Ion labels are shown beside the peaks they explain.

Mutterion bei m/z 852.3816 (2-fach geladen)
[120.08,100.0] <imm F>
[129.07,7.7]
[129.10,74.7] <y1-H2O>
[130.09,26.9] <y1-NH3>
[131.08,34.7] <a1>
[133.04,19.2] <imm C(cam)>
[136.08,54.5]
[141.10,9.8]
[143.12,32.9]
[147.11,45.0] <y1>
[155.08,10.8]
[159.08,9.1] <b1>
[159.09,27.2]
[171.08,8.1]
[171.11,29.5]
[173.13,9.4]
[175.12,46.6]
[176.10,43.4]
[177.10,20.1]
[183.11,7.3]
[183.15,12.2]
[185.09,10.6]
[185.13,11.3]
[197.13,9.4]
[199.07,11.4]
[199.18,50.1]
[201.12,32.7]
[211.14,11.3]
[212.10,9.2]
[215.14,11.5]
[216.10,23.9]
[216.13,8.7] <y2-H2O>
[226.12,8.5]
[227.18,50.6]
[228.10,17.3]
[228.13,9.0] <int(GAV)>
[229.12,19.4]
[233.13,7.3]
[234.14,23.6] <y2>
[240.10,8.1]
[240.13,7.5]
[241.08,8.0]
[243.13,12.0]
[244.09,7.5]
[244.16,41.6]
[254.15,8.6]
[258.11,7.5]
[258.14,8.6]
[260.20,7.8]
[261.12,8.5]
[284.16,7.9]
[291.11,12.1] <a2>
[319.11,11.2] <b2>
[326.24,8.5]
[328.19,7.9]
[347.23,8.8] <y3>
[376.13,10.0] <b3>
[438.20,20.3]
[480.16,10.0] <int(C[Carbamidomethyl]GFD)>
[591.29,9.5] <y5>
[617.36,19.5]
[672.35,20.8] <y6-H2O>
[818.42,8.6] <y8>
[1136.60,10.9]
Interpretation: [Carbamidomethyl]-TC[Carbamidomethyl]GFDFTGAVEDISK 90%
Formula: C73H110N18O27S; Theoretical neutral mass: 1702.7509 Da; Precursor error: -1.3 ppm; Bond coverage: 8 of 14; Protein: Aspartate aminotransferase, mitochondrial (GOT2, P00505); Residues: 186-200; Measured neutral mass: 1702.749 Da; Stretches of unproven order: F4-T7, G8-V10, E11-D12

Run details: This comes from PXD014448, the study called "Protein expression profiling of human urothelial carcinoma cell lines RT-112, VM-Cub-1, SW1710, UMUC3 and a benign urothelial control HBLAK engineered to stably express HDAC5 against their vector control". In terms of species, the sample is from Homo sapiens. Digestion enzyme: trypsin. Instrument: Q Exactive; fragmentation: HCD.